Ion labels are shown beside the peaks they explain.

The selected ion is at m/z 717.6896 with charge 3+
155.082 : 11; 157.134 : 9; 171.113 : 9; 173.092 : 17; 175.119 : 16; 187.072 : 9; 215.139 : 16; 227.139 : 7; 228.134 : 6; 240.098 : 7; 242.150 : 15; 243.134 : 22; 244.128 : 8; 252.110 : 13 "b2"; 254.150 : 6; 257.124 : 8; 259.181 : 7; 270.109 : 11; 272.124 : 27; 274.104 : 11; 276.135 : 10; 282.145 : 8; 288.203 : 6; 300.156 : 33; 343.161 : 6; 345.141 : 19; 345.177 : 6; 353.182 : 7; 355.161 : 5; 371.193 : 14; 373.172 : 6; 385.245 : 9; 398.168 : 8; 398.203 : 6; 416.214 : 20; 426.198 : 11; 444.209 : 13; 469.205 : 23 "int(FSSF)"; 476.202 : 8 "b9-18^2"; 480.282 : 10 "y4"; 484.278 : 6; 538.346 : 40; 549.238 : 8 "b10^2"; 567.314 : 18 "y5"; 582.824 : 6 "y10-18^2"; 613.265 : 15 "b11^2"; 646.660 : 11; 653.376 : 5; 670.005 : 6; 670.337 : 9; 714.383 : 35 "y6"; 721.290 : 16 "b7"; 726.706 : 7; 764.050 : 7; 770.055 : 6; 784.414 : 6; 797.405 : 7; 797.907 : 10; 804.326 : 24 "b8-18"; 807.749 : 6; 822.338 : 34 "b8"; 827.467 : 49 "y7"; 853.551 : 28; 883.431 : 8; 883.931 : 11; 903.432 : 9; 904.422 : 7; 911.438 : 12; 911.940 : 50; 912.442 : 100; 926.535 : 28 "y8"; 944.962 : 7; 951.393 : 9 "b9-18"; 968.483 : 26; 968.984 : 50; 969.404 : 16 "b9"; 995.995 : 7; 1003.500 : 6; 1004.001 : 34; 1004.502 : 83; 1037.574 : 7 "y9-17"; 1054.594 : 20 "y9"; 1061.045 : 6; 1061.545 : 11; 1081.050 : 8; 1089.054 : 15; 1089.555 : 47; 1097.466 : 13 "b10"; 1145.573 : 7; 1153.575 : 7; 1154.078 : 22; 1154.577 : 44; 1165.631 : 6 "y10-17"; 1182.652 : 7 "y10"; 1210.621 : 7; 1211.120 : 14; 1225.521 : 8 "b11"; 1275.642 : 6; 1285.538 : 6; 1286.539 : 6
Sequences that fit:
1. NHPADGETFQQVLFSSFVK (confidence 99%)
Elemental formula: C98H143N25O30; Calculated monoisotopic mass: 2150.0433 Da; Matched intensity: 24%; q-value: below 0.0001; Protein: Unconventional myosin ID (Myo31DF, Q23978); Taxon: Drosophila melanogaster
Likely also present: ATDGVIEGIAIGGDRYPGSTFMDHILR, charge 4, m/z 716.11; its peaks: b2 173.09, y1 175.12, y2 288.20, b4 345.14, b5 444.21, y4 538.35, y5 653.38, y6 784.41

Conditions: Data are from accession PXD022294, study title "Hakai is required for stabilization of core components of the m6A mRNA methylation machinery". Sample organism: Drosophila melanogaster. Recorded for this sample: strain: S2R+; material: cells; genotype: control knockdown (lacZ dsRNA). Cleaved with trypsin. Mass spectrometer Q Exactive Plus, fragmentation HCD.